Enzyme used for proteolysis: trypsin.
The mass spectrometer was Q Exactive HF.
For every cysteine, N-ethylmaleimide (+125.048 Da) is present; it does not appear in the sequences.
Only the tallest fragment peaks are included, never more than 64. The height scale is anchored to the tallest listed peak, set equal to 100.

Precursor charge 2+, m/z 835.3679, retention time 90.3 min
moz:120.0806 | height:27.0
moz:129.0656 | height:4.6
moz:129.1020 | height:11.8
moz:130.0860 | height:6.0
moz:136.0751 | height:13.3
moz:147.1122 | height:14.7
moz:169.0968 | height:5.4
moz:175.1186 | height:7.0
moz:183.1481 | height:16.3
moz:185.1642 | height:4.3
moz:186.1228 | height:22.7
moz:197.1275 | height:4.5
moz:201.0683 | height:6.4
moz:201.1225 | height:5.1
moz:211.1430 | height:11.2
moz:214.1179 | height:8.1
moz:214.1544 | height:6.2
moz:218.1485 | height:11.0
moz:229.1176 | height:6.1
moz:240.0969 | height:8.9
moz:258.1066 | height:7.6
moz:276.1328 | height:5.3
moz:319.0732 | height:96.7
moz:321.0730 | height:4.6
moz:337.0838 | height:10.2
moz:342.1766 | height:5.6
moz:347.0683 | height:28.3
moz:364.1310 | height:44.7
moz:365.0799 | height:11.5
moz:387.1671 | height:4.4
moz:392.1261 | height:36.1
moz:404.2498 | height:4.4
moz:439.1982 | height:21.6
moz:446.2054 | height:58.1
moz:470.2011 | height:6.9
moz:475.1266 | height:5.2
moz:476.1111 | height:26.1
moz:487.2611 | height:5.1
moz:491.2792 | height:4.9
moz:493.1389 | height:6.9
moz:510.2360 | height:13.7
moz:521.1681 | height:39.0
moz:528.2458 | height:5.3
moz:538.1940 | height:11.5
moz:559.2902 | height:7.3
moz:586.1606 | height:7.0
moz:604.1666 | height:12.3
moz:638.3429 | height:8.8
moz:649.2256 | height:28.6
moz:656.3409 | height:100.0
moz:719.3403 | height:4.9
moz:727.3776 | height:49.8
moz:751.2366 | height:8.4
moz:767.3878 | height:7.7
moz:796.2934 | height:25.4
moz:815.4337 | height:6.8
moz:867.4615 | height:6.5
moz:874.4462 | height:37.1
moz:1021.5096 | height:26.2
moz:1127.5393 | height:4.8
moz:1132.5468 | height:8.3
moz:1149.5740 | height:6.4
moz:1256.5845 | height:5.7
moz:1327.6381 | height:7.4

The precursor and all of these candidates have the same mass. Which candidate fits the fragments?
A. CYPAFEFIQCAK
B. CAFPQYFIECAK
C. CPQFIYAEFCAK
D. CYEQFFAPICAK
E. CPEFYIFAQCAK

D, sequence CYEQFFAPICAK.

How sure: 90%
Peak annotations:
ion	m/z
immonium F	120.0806
y1-H2O+	129.1020
y1-NH3+	130.0860
immonium Y	136.0751
y1+	147.1122
internal AP	169.0968
internal PI-CO	183.1481
a1+	201.0683
y2-NH3+	201.1225
internal PI	211.1430
y2+	218.1485
internal EQ-H2O	240.0969
internal EQ	258.1066
internal QF	276.1328
a2+	364.1310
b2+	392.1261
internal PIC	439.1982
y3+	446.2054
internal APIC	510.2360
b3+	521.1681
y4+	559.2902
b4+	649.2256
y5+	656.3409
y6+	727.3776
b5+	796.2934
y7+	874.4462
y8+	1021.5096
y9-NH3+	1132.5468
y9+	1149.5740
Probably mixed in: NVQAEEMVEFSSGLK (2+), giving b2+ 214.1179, b3+ 342.1766, y4+ 404.2498, y5+ 491.2792, y7+ 767.3878